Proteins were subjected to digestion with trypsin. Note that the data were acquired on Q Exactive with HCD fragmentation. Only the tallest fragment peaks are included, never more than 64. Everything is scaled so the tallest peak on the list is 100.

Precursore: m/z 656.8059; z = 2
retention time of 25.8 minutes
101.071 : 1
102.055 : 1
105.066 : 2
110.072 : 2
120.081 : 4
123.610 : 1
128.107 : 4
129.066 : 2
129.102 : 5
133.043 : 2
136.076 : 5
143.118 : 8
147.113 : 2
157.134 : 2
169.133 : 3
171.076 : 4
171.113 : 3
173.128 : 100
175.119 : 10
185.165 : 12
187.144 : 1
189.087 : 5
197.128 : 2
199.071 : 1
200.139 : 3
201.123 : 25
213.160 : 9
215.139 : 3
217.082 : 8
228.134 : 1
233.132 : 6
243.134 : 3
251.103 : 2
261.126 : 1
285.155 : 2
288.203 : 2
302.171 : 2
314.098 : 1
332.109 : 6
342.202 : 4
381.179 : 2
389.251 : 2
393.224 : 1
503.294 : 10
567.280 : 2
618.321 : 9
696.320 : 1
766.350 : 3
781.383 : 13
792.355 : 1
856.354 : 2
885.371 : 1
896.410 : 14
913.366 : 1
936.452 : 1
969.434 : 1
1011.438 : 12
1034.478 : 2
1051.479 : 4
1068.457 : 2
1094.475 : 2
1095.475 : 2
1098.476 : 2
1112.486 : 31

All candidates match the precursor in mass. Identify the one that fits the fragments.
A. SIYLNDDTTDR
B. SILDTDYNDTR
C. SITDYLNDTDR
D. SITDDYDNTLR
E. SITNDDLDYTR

Option D. Counting the matched b and y ions gives 3 for A, 3 for B, 6 for C, 11 for D and 5 for E.

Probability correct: 99%
Peaks accounted for: 173.128 a2 | 1112.486 y9 | 201.123 b2 | 896.410 y7 | 781.383 y6 | 1011.438 y8 | 175.119 y1 | 503.294 y4 | 618.321 y5 | 217.082 int TD | 332.109 int TDD | 136.076 imm Y | 189.087 int TD-CO | 215.139 int IT | 288.203 y2 | 302.171 b3 | 1095.475 y9-H2O iso1 | 389.251 y3 | 1094.475 y9-H2O | 197.128 int IT-H2O | 187.144 int IT-CO | 199.071 int TD-H2O | 314.098 int TDD-H2O
Probable second peptide in the scan: VLEIC[Carbamidomethyl]ESVM[Oxidation]SK (2+), giving 147.113 y1 | 213.160 b2 | 342.202 b3 | 381.179 y3 | 567.280 y5 | 696.320 y6 | 856.354 y7 | 969.434 y8 | 1098.476 y9